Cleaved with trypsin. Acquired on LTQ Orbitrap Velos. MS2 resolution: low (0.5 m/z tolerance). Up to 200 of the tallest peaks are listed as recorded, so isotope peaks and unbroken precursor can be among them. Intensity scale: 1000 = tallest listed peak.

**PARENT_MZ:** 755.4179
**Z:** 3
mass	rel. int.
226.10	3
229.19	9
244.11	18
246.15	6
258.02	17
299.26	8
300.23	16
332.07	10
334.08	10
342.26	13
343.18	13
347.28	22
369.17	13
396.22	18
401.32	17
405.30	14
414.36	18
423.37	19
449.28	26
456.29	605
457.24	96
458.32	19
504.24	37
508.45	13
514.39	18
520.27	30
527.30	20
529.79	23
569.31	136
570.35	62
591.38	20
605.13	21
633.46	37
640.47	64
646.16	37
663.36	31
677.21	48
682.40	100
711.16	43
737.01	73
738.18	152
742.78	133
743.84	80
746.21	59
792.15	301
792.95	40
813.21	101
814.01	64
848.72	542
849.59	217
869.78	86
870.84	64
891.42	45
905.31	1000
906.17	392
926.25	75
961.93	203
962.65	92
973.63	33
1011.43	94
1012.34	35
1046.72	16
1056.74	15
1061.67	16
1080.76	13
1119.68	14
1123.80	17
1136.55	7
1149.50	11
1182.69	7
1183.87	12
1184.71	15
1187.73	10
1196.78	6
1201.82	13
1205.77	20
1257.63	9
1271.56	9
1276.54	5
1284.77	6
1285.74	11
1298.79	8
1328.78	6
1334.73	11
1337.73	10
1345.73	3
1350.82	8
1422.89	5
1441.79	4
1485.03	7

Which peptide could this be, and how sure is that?
DQVAIIPFRGDAAEVLLPPSR
Reliability: 0.99

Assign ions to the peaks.
* 905.31 = b17++
* 456.29 = y4
* 848.72 = b16++
* 792.15 = b15++
* 961.93 = y18++
* 569.31 = y5
* 742.78 = b14++
* 813.21 = y15++
* 682.40 = y6
* 457.24 = y4 13C
* 1011.43 = y19++
* 869.78 = y16++
* 926.25 = y17++
* 640.47 = b6
* 570.35 = y5 13C
* 633.46 = b12-H2O++

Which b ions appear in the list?
b6, b14, b15, b16 and b17.

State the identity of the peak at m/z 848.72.
That peak, m/z 848.72, is b16++: the first 16 residues (DQVAIIPFRGDAAEVL), charge 2+.

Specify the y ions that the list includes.
y4, y5, y6, y15, y16, y17, y18 and y19.